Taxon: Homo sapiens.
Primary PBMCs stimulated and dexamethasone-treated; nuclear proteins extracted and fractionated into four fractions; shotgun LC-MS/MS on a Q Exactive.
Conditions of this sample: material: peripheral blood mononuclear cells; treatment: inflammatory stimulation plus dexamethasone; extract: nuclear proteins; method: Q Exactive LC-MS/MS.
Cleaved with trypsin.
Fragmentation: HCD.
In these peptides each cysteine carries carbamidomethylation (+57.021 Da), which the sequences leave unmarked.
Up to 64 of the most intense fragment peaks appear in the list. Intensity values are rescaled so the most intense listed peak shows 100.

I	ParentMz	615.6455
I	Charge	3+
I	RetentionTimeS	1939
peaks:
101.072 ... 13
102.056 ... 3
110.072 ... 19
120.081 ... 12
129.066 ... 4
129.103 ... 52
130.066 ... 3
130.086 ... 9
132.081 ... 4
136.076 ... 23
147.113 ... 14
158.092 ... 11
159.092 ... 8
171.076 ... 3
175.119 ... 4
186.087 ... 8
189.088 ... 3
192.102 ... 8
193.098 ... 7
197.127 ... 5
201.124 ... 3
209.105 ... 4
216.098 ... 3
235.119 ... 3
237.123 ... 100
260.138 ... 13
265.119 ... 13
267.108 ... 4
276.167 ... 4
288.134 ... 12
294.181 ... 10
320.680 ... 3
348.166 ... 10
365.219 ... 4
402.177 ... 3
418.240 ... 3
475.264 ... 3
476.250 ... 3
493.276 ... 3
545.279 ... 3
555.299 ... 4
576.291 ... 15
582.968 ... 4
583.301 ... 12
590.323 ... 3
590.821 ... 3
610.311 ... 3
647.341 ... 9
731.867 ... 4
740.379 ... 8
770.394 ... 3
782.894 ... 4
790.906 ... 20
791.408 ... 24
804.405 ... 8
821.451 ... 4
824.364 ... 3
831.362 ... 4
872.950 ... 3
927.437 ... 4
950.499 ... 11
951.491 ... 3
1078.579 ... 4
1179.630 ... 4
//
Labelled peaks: 101.07: imm(Q); 102.06: imm(E); 120.08: imm(F); 129.10: y1-H2O; 130.09: y1-NH3; 136.08: imm(Y); 147.11: y1; 159.09: imm(W); 216.10: NT internal; 237.12: a2; 260.14: TW-CO internal; 265.12: b2; 288.13: TW internal; 294.18: y2; 365.22: y3; 402.18: TWN internal; 475.26: y4-H2O; 476.25: y4-NH3; 493.28: y4; 590.32: y10(2+); 590.82: y10(2+) 13C; 647.34: y11(2+); 731.87: y12-NH3(2+); 740.38: y12(2+); 790.91: y13(2+); 791.41: y13(2+) 13C; 821.45: y7; 950.50: y8; 1078.58: y9; 1179.63: y10
Putative peptide: TYTWNTKEEAKQAFK
Estimated probability: 99%
Share of listed intensity explained: 68%; Bonds covered: 11 of 14; Protein match: Pre-mRNA-processing factor 40 homolog A (PRPF40A, O75400); Neutral mass: 1843.915 Da